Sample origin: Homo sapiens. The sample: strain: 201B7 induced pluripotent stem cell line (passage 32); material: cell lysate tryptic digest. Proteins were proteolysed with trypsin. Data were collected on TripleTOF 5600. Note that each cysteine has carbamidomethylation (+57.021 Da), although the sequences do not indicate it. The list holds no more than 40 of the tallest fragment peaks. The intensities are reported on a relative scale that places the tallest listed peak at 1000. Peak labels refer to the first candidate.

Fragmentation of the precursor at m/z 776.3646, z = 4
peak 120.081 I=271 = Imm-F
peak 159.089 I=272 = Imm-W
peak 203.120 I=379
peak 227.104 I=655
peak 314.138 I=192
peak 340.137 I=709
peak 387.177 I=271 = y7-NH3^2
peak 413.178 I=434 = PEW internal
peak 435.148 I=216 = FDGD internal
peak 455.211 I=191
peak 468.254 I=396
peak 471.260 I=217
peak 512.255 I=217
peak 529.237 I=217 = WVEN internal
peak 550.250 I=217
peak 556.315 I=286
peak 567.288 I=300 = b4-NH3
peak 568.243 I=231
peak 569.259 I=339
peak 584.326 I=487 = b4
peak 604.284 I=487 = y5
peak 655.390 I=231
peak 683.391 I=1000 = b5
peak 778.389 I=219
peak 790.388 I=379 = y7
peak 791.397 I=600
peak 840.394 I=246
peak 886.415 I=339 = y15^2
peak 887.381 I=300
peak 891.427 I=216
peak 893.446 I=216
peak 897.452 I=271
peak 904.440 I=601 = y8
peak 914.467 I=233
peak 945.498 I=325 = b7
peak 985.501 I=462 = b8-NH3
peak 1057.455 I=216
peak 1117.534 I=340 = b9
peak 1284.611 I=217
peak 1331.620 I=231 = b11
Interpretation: RQWIVFDGDVDPEWVENLNSVLDDNK
Confidence: fairly high, 90%
Modifications: none
Theoretical neutral mass: 3101.4730 Da
Bonds covered: 8 of 25
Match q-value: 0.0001
Measured neutral mass: 3101.429 Da
Order not fixed by the main ion series: R1-I4, F6-D7, G8-D9, V10-D11, P12-L18, S20-V21, L22-K26